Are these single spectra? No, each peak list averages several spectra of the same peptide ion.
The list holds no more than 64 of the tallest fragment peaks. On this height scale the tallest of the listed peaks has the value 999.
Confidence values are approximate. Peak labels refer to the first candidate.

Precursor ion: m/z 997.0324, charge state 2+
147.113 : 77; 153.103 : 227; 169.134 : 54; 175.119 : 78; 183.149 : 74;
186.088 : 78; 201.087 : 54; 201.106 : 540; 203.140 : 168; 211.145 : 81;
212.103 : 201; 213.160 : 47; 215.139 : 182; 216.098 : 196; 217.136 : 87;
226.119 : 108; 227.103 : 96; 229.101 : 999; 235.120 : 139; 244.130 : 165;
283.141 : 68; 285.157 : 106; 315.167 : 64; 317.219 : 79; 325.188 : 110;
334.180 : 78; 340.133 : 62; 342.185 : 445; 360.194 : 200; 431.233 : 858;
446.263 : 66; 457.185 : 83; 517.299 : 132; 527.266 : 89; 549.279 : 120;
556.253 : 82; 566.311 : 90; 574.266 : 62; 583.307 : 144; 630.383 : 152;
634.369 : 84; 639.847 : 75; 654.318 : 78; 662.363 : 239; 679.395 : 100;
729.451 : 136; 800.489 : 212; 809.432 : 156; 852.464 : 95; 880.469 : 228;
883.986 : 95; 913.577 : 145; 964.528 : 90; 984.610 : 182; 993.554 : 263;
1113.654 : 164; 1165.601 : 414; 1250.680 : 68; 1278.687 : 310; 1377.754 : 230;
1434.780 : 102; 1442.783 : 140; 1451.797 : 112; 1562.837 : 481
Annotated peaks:
y(2) 203.14
b(2) 216.10
int(GQP) 283.14
int(VGQ) 285.16
b(3) 315.17
y(3) 334.18
int(PML) 342.19
y(4) 431.23
b(5) 549.28
int(PHIFA) 566.31
b(11)^2 583.31
a(6) 634.37
b(12)^2 639.85
b(6) 662.36
int(PHIFAI) 679.40
b(7) 809.43
a(8) 852.46
b(8) 880.47
b(9) 993.55
b(11) 1165.60
a(12) 1250.68
b(12) 1278.69
b(13) 1377.75
b(14) 1434.78
b(15) 1562.84
Potential peptides:
1. TNVPHIFAIGDIVGQPMLA	almost certain, 99%
PTMs: none
Elemental formula: C91H145N23O25S
Intensity explained: 47%
From protein: Dihydrolipoyl dehydrogenase (lpdA, P0A9P0)
Taxon: Escherichia coli
Residues whose order the peaks leave open: T1-N2, P4-H5, G10-D11, L18-A19

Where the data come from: Taxon: Escherichia coli. Spectra were acquired by HCD fragmentation.